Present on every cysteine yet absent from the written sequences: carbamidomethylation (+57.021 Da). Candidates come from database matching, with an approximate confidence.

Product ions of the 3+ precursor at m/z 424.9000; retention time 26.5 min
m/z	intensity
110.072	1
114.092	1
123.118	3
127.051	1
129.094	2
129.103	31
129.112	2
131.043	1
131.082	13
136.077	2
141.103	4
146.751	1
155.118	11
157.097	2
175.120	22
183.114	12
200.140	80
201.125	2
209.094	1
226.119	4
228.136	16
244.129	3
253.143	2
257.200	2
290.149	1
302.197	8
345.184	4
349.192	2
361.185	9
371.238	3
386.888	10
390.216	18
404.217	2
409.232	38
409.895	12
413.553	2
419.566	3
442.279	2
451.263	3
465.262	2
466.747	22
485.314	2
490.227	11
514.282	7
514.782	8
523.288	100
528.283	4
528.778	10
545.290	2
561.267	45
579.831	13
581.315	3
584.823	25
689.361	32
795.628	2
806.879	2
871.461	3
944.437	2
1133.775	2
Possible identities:
- NILDKKAEADR | 0.99
Modified residues: none
Formula: C53H93N17O19
Bond coverage: 10 of 10
From protein: m7GpppX diphosphatase (DCPS, Q96C86)
Position in protein: 178-188
Observed mass: 1271.678 Da
Order not shown by the fragments: none
Peak labels: y1 (175.120), y2 (290.149), y3 (361.185), y4 (490.227), y5 (561.267), y6 (689.361), y6(2+) (345.184), y7(2+) (409.232), y8(2+) (466.747), y9(2+) (523.288), y9(3+) (349.192), y10(2+) (579.831), y10(3+) (386.888), b2 (228.136), y9-H2O(2+) (514.282), a2 (200.140), int DK (244.129), int KK (257.200), int LDKK (485.314), y9-H2O(2+) 13C (514.782)

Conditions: The sample is from Homo sapiens. Method used for fragmentation: HCD.